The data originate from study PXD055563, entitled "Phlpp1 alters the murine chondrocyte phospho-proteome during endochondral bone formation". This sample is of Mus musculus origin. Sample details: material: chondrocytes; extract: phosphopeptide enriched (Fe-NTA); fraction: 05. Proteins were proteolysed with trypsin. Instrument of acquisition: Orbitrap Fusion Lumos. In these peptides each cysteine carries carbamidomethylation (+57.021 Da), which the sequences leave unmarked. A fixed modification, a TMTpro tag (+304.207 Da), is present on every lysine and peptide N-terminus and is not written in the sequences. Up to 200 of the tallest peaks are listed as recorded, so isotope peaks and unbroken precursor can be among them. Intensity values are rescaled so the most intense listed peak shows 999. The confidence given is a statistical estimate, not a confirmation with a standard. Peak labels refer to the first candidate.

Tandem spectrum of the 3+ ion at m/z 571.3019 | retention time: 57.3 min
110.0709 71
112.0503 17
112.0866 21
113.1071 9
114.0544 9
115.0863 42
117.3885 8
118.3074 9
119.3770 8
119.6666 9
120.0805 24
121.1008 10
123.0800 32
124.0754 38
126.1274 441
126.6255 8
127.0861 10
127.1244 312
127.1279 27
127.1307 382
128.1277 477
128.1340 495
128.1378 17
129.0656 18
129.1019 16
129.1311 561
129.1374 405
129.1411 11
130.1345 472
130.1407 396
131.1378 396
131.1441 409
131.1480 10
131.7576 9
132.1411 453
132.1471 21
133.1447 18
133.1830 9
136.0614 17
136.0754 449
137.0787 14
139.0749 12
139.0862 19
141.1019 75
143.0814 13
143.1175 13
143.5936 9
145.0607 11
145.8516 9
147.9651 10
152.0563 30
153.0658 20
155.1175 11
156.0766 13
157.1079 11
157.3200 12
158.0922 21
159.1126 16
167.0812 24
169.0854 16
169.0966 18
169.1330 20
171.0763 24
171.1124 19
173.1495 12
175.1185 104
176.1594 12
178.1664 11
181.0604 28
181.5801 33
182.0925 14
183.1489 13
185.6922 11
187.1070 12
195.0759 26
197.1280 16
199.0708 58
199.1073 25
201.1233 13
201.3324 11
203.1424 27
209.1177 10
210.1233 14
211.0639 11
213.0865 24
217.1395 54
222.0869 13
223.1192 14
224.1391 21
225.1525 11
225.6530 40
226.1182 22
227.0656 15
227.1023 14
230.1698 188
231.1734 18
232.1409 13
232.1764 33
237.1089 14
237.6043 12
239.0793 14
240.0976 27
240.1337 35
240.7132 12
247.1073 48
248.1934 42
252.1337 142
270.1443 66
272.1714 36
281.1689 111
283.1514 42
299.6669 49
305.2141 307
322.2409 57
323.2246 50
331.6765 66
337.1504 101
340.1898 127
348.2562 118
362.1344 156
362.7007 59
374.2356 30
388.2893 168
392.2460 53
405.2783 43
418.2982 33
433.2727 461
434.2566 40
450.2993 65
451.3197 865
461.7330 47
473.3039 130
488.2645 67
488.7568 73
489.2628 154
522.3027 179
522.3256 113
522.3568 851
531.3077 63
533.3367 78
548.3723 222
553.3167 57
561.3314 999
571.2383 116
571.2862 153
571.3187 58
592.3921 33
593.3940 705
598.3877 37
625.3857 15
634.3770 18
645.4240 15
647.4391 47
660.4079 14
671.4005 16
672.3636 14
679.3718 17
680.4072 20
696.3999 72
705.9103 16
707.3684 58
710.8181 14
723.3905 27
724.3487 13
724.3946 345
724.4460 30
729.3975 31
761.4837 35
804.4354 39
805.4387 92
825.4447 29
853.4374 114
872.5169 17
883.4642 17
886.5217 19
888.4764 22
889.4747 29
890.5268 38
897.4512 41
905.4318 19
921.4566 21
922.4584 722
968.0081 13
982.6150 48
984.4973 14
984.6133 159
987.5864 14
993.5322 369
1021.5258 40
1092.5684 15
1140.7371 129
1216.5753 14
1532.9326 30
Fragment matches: 561.3314 is b2; 451.3197 is y1; 522.3568 is y2; 922.4584 is b5-98; 593.3940 is y3; 129.1311 is tag reporter; 128.1340 is tag reporter; 128.1277 is tag reporter; 130.1345 is tag reporter; 433.2727 is b1; 132.1411 is tag reporter; 136.0754 is imm(Y); 126.1274 is tag reporter; 131.1441 is tag reporter; 129.1374 is tag reporter; 131.1378 is tag reporter; 130.1407 is tag reporter; 127.1307 is tag reporter; 724.3946 is b3; 127.1244 is tag reporter; 305.2141 is intact tag; 853.4374 is b4; 533.3367 is a2; 696.3999 is a3; 707.3684 is b3-17; 405.2783 is a1; 115.0863 is int(AA-28); 1021.5258 is b6-98; 890.5268 is y6-98; 761.4837 is y5-98; 825.4447 is a4; 127.1279 is tag reporter; 132.1471 is tag reporter; 171.1124 is int(VA); 133.1447 is tag reporter; 128.1378 is tag reporter; 1092.5684 is b7-98; 137.0787 is imm(Y) 13C; 143.0814 is int(AA); 143.1175 is int(VA-28); 129.1411 is tag reporter; 131.1480 is tag reporter
Likeliest peptide: QQYES(ph)VAAK
Confidence in the match: 99%
Lower-ranked matches: none in contention
Mods: phosphorylation on S5; Precursor error: -0.0 ppm; Matched intensity: 65%; Backbone bonds with an ion: 7 of 8; Protein: Vimentin (Vim, P20152); Species: Mus musculus; Neutral mass: 1710.884 Da; Stretches of unproven order: S5-V6